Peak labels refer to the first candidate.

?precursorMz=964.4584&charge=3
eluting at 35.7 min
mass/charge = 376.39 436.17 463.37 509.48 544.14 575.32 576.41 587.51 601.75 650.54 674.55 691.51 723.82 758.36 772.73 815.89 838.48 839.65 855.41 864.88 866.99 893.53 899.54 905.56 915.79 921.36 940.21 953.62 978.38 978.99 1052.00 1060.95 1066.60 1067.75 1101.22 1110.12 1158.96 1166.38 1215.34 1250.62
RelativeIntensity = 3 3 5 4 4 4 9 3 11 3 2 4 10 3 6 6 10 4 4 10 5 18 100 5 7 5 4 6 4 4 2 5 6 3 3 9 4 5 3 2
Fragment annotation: y1 376.39, y2 463.37, y3 576.41, y4 691.51, y5 838.48, y6 953.62, y7 1066.60, b1 587.51, b2 674.55, b5^2 509.48, b7^2 650.54, b6-H3PO4^2 544.14, b7-H3PO4^2 601.75, b11-H3PO4^2 864.88, b13-H3PO4^2 978.38, b16-H3PO4^2 1166.38, y5+i 839.65, y7+i 1067.75
Suggested sequence: [TMT6plex]-K[TMT6plex]SPVFS[Phospho]DEDS[Phospho]DLDFDISK[TMT6plex]
Estimated confidence: likely, 65%
Other possibilities: [TMT6plex]-K[TMT6plex]S[Phospho]PVFSDEDS[Phospho]DLDFDISK[TMT6plex], unlikely, 35%
The doubt is over which residue is modified.
Source protein: U3 small nucleolar ribonucleoprotein protein MPP10 (MPHOSPH10, O00566); Residues: 162-179; Neutral mass: 2890.353 Da

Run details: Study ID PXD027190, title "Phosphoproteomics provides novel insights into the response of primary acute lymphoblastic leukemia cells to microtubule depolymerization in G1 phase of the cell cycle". Organism(s): Homo sapiens. The digesting enzyme was trypsin. Which instrument? Orbitrap Fusion Lumos. MS2 resolution: low (0.5 m/z tolerance).